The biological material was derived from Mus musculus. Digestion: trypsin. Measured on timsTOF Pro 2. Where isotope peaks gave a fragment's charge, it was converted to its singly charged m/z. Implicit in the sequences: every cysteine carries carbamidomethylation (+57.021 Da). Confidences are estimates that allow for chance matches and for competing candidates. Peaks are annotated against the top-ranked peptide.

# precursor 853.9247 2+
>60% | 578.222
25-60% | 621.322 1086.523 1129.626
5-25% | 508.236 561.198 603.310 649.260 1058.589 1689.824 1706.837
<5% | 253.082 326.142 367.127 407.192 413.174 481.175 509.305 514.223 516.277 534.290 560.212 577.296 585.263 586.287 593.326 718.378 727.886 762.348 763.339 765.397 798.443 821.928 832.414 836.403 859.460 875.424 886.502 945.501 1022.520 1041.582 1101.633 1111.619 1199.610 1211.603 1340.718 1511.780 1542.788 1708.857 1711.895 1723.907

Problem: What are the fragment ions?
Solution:
| m/z | ion |
|---|---|
| 253.082 | y2 |
| 367.127 | y3 |
| 481.175 | y5 |
| 578.222 | y6 |
| 649.260 | y7 |
| 762.348 | y8 |
| 875.424 | y9 |
| 1086.523 | y12 |
| 1199.610 | y13 |
| 407.192 | b3 |
| 508.236 | b4 |
| 621.322 | b5 |
| 718.378 | b6 |
| 832.414 | b8 |
| 945.501 | b9 |
| 1058.589 | b10 |
| 1129.626 | b11 |
| 1340.718 | b14 |
| 727.886 | b15^2 |
| 514.223 | y6-CH4SO |
| 560.212 | y6-H2O |
| 561.198 | y6-NH3 |
| 585.263 | y7-CH4SO |
| 1022.520 | y12-CH4SO |
| 603.310 | b5-H2O |
| 1111.619 | b11-H2O |
| 593.326 | a5 |
| 1101.633 | a11 |
| 821.928 | prec-CH4SO^2 |
| 1706.837 | prec |
| 413.174 | int(PGGNS) |
| 509.305 | int(PGGLLA) |

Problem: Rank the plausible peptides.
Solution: DKYTLPGGLLAPGGNSM[+15.9949]
Match confidence: almost certain

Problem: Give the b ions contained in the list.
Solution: b3, b4, b5, b6, b8, b9, b10, b11, b14 and b15.

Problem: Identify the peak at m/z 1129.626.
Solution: m/z 1129.626 represents b11, namely the first 11 residues (DKYTLPGGLLA), charge 1+.

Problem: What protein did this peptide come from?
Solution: Transcription factor SOX-2 (Sox2, P48432), residues 125 to 141.